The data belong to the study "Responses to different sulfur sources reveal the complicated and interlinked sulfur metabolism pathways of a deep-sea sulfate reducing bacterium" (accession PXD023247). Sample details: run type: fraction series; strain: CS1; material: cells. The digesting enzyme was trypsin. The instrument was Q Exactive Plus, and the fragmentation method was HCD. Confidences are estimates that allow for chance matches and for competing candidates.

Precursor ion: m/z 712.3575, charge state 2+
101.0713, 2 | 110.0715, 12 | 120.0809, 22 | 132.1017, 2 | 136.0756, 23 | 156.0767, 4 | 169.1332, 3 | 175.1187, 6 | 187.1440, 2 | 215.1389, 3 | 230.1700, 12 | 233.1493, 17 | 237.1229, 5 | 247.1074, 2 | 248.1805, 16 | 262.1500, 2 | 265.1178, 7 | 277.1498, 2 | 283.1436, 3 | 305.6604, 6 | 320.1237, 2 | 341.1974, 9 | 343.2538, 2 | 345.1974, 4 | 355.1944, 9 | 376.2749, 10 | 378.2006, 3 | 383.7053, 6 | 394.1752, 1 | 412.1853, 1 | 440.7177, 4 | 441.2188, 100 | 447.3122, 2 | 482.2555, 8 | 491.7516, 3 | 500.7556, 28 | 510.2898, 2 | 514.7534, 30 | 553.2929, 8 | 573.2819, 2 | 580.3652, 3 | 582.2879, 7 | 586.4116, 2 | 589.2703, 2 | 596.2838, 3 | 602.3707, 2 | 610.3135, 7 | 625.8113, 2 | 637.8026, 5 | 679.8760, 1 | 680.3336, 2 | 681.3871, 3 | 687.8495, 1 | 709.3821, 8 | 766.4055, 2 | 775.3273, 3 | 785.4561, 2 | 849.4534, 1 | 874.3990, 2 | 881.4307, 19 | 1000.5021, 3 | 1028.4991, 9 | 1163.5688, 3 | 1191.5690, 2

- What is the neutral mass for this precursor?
  1422.700 Da [(m/z − 1.00728) × 2].

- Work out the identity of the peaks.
  - 132.1017: y1
- 233.1493: y2
- 345.1974: b1
- 482.2555: b2
- 553.2929: b3
- 610.3135: b4
- 709.3821: b5
- 355.1944: b5 2+
- 766.4055: b6
- 383.7053: b6 2+
- 881.4307: b7
- 441.2188: b7 2+
- 1028.4991: b8
- 514.7534: b8 2+
- 1191.5690: b9
- 596.2838: b9 2+
- 215.1389: y2-H2O
- 378.2006: y3-H2O
- 637.8026: b10-H2O 2+
- 681.3871: a5
- 1000.5021: a8
- 1163.5688: a9
- 237.1229: int(YT-CO)
- 247.1074: int(YT-H2O)
- 265.1178: int(YT)
- 320.1237: int(GDF)
- 394.1752: int(FYT-H2O)
- 412.1853: int(FYT)
- 110.0715: imm H
- 120.0809: imm F
- 136.0756: imm Y
- 230.1700: cleaved tag

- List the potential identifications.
  (tmt)-DHAGVGDFYTL
Assignment confidence: confident, 99%
Next best: none found

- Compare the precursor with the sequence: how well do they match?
  Using the theoretical m/z of 712.3564, one obtains an error of +1.6 ppm.